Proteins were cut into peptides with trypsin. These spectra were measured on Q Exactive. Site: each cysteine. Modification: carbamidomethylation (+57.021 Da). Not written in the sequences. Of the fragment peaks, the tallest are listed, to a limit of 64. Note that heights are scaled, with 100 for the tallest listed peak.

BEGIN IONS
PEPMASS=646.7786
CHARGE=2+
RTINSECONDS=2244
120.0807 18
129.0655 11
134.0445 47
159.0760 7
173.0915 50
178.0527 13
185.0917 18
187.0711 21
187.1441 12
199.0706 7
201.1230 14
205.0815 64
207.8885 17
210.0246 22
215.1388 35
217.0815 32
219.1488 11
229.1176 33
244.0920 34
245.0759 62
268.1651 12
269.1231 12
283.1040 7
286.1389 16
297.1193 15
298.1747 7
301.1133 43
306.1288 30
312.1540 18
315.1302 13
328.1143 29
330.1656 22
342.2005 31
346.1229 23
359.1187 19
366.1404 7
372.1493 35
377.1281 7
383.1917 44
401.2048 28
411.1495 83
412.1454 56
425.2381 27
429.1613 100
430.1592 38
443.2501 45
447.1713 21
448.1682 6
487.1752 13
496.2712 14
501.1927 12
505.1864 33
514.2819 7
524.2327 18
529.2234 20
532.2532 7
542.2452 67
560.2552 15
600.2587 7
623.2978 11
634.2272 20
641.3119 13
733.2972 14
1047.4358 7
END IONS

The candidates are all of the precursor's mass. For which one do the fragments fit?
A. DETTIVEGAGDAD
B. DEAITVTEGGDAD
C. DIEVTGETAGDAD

Answer: A (DETTIVEGAGDAD). Matched ions (b and y): 11 for A, 4 for B and 5 for C.

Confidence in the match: 99%
Peaks accounted for: 134.04 -> y1; 205.08 -> y2; 377.13 -> y4; 448.17 -> y5; 505.19 -> y6; 634.23 -> y7; 733.30 -> y8; 245.08 -> b2; 346.12 -> b3; 447.17 -> b4; 560.26 -> b5; 187.07 -> y2-H2O; 359.12 -> y4-H2O; 430.16 -> y5-H2O; 487.18 -> y6-H2O; 328.11 -> b3-H2O; 429.16 -> b4-H2O; 542.25 -> b5-H2O; 641.31 -> b6-H2O; 217.08 -> a2; 129.07 -> int GA; 187.14 -> int TI-CO; 201.12 -> int VE-CO; 215.14 -> int TI; 229.12 -> int VE; 244.09 -> int AGD; 286.14 -> int VEG; 301.11 -> int GAGD; 315.13 -> int EGAG; 342.20 -> int IVE; 443.25 -> int TIVE